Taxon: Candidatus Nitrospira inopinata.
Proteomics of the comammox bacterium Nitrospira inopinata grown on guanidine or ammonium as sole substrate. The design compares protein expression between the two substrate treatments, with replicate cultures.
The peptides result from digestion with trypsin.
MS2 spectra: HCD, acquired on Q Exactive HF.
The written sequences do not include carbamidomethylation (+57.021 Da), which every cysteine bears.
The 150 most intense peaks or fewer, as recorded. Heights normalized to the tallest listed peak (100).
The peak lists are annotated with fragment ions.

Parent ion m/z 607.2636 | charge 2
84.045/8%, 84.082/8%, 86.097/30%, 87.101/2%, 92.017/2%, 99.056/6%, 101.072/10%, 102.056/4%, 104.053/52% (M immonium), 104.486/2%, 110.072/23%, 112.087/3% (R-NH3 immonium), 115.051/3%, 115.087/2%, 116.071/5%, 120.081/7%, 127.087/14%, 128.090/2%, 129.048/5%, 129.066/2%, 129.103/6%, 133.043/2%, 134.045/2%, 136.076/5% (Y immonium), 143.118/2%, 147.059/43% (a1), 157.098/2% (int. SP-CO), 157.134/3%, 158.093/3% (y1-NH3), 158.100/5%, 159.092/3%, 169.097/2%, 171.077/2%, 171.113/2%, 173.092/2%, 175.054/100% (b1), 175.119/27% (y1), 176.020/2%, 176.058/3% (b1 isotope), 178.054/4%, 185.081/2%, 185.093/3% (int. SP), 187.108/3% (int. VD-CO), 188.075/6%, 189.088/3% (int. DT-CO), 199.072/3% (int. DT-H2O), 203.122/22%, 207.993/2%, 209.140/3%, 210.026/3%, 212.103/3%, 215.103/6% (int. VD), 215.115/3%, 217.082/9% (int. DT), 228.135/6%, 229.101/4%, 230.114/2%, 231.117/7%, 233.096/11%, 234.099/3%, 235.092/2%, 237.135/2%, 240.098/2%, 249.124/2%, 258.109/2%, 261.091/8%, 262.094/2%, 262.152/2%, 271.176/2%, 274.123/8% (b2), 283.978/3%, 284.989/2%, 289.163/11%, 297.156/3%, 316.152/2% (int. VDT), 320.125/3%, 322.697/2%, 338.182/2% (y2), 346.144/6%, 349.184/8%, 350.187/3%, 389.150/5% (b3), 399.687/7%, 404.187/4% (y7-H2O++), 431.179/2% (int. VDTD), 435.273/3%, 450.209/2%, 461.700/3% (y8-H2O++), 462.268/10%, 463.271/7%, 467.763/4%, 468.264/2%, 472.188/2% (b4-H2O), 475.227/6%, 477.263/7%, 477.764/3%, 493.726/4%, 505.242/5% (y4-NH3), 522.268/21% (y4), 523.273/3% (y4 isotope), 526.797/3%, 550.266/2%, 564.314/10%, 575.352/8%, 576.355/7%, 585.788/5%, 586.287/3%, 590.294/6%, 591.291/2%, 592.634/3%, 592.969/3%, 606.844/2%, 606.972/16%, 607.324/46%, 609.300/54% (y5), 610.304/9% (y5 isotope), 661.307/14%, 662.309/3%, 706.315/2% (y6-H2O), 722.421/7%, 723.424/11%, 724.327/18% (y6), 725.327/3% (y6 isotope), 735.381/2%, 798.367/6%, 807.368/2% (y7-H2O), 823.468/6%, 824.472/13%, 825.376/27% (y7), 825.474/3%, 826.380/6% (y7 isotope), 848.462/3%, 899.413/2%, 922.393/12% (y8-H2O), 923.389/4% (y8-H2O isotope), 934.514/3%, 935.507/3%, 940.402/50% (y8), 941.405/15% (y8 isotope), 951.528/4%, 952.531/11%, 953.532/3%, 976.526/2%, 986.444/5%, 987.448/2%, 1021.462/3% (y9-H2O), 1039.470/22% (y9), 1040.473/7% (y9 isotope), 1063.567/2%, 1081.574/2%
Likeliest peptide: [Carbamyl]-MVDTDSPSYR
Estimated probability: 90%
Modified residues: carbamylation on the N-terminus | Precursor mass error: +3.7 ppm | Backbone bonds with an ion: 8 of 9 | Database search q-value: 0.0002 | Taxon: Candidatus Nitrospira | Measured neutral mass: 1212.513 Da